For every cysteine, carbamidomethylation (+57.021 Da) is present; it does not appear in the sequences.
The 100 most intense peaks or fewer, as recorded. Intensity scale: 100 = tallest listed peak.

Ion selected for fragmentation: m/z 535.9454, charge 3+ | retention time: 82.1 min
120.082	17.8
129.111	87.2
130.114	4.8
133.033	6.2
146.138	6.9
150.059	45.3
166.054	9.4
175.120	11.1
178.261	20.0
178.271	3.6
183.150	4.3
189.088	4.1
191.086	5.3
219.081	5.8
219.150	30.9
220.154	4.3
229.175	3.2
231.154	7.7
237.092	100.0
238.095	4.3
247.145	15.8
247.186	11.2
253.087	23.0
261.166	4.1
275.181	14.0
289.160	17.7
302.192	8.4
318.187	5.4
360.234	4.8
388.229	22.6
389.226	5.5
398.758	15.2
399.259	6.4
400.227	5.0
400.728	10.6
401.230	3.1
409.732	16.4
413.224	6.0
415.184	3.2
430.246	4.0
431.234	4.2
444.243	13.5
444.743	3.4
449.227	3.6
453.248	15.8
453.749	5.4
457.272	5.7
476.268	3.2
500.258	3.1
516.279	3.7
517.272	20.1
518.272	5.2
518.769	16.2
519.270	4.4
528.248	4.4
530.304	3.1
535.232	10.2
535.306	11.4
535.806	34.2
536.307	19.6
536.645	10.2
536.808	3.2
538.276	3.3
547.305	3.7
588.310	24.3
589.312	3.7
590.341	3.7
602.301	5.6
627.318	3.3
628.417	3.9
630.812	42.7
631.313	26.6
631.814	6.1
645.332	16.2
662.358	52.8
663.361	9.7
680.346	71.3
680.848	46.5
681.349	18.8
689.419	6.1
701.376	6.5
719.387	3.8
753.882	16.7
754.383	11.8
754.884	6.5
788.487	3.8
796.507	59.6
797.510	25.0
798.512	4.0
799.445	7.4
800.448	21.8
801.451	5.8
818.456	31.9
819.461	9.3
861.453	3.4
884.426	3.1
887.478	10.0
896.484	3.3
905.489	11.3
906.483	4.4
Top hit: VFVGGDRNDVAVMAR (0.99)
Formula: C68H112N22O21S | Precursor error: +3.1 ppm | Matched intensity: 25% | Bonds covered: 8 of 14 | Protein match: Amino acid ABC transporter, substrate-binding protein (RHE_CH02269, Q2K7Y7) | Residues: 213-227 | Observed mass: 1604.814 Da
Ion assignments:
120.082,immonium F
175.120,y1
219.150,a2
220.154,a2 M+1
247.145,b2
476.268,y4
516.279,y9++
547.305,y5
602.301,y11++
630.812,y12++
631.313,y12++ M+1
631.814,y12++ M+2
680.346,y13++
680.848,y13++ M+1
681.349,y13++ M+2
753.882,y14++
754.383,y14++ M+1
754.884,y14++ M+2

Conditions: Species sampled: Rhizobium etli CFN 42. Protease used: trypsin. Which instrument and fragmentation? LTQ and HCD.